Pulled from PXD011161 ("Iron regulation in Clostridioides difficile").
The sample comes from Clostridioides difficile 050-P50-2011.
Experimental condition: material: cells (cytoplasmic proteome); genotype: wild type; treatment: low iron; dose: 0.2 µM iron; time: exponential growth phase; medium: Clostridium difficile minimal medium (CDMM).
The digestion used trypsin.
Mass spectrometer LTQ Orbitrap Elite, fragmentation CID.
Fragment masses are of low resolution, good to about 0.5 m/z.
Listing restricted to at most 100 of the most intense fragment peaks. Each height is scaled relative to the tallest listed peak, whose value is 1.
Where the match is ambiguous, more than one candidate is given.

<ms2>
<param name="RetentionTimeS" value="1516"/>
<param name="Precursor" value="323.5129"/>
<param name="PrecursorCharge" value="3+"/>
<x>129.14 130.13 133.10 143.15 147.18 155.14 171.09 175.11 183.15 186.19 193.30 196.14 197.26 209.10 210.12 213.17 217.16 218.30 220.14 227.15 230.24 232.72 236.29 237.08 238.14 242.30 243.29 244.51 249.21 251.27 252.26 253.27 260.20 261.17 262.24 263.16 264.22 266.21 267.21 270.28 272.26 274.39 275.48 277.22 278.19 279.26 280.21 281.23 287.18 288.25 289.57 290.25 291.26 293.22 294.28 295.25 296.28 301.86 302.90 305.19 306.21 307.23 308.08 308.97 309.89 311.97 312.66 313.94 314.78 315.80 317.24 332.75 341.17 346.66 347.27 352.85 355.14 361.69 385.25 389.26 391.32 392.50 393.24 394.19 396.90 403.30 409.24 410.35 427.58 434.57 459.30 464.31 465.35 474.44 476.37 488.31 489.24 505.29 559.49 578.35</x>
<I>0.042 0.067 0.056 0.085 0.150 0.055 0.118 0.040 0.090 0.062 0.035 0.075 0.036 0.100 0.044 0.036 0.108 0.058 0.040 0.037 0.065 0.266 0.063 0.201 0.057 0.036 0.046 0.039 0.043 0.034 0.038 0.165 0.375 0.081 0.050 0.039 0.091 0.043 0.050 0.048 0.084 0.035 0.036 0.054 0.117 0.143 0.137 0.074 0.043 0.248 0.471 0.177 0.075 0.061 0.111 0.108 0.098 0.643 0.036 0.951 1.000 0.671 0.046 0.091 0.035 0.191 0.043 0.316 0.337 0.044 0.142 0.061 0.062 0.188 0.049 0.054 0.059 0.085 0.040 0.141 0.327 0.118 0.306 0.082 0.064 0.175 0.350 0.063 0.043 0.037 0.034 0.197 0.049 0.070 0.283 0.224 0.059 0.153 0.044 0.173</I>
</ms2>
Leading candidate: KTYANMIK
Reliability: 99%
Error: +0.8 ppm
Matched intensity: 22%
Bonds covered: 6 of 7
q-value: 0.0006
Order not fixed by the main ion series: K1-T2
Annotation:
  147.18 y1+
  230.24 b2+
  232.72 b4++
  253.27 y4++
  260.20 y2+
  289.57 b5++
  391.32 y3+
  392.50 y3+ 13C
  393.24 b3+
  394.19 b3+ 13C
  464.31 b4+
  465.35 b4+ 13C
  505.29 y4+
  578.35 b5+